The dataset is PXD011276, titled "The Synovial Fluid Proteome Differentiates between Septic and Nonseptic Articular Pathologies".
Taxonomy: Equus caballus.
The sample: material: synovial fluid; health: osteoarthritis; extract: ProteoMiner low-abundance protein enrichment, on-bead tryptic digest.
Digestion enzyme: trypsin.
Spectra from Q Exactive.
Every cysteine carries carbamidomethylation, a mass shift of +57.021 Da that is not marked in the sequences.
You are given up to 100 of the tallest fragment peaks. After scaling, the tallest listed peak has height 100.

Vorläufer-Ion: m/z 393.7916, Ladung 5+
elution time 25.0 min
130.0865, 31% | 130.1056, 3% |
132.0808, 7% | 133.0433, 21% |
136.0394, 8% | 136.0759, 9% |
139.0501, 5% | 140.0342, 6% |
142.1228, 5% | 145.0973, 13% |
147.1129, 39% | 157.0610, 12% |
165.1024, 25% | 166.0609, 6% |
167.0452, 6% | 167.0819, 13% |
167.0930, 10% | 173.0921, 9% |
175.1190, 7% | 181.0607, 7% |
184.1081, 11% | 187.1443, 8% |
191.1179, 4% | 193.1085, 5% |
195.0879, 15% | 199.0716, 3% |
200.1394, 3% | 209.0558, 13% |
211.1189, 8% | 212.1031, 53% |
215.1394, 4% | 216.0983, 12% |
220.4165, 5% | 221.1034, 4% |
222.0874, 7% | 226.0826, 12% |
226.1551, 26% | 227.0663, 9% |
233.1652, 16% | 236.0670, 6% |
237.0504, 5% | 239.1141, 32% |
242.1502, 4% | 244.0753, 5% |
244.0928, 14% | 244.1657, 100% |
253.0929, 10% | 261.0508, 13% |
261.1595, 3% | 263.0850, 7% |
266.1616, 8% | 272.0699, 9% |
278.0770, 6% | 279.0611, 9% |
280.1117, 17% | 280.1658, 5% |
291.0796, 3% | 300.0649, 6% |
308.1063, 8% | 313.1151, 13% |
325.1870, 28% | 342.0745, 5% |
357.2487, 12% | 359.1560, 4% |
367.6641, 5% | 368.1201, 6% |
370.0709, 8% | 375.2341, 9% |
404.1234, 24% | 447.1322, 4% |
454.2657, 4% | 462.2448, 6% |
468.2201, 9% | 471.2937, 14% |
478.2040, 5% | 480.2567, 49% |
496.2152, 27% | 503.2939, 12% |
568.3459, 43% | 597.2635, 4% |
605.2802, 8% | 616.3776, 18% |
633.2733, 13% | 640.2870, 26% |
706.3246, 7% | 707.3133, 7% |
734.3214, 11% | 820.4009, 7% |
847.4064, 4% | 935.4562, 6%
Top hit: NECFLTHKDDHPNLPK, secure, 99%
PTMs: only the fixed ones
Calculated mass: 1963.9210 Da
Backbone bonds with an ion: 8 of 15
Order taken from the database: N1-E2, F4-K8, D9-H11
Assignments: y1 (147.1129); y2 (244.1657); y3 (357.2487); y4 (471.2937); y5 (568.3459); y8 (935.4562); b2 (244.0928); b3 (404.1234); y1-NH3 (130.0865); y2-H2O (226.1551); y4-NH3 (454.2657); b2-H2O (226.0826); b2-NH3 (227.0663); a2 (216.0983); internal PNL (325.1870); internal KDD (359.1560); internal DDH (368.1201); internal HPNL (462.2448); internal HKDD (496.2152); Imm-C(cam) (133.0433)